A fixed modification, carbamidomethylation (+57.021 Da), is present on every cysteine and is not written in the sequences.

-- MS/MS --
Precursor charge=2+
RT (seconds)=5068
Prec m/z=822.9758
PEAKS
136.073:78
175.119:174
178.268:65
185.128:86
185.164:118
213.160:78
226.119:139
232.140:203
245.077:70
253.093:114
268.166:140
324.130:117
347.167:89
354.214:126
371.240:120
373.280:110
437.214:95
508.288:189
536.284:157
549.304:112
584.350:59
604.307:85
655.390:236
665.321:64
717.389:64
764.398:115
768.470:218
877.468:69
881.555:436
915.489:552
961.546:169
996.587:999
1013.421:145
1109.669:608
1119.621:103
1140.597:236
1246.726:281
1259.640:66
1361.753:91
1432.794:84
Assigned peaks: 175.12 (y1 +R), 371.24 (y3 +PV), 584.35 (y5 +NV), 655.39 (y6 +A), 768.47 (y7 +I), 881.56 (y8 +L), 996.59 (y9 +D), 1109.67 (y10 +I), 1246.73 (y11 +H), 1361.75 (y12 +D), 1432.79 (y13 +A), 213.16 (b2 +VL), 536.28 (b5 +ADH), 764.40 (b7 +ID), 877.47 (b8 +L), 354.21 (y3-NH3), 185.16 (a2), 508.29 (a5), 185.13 (int LA), 253.09 (int DH), 324.13 (int ADH), 437.21 (int LADH)
Match: VLADHIDLIANVPVR, probability 0.99
Mods: none
Monoisotopic mass: 1643.9359 Da
Explained intensity: 65%
Bond coverage: 11 of 14
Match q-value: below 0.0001
Measured neutral mass: 1643.937 Da
Order not fixed by the main ion series: V1-L2, N11-V12, P13-V14

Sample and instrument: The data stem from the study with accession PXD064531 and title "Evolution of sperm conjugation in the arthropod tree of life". Sample conditions: organism: Cuerna striata; material: spermatostyles (pooled from several males); extract: SDS-PAGE gel slice, in-gel tryptic digest; fraction: gel slice 2. The digestion used trypsin. The mass spectrometer used for acquisition was Orbitrap Fusion Lumos.